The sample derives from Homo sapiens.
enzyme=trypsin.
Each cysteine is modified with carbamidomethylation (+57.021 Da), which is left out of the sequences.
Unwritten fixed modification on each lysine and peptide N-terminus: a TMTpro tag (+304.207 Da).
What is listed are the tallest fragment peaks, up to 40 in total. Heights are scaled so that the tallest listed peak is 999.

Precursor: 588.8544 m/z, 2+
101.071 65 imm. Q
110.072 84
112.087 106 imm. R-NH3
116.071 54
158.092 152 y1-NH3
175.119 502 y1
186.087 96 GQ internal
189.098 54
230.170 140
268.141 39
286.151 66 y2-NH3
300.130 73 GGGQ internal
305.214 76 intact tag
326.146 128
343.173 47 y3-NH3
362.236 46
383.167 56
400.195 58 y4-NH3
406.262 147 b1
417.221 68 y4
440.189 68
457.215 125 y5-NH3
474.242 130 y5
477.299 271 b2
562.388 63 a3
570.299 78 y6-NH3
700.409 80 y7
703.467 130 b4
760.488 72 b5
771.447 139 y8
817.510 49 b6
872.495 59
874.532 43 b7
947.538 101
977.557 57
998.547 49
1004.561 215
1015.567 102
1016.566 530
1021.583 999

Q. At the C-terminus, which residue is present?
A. Residue: arginine (R).

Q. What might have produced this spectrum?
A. TALLGGGQR
Confidence: 99%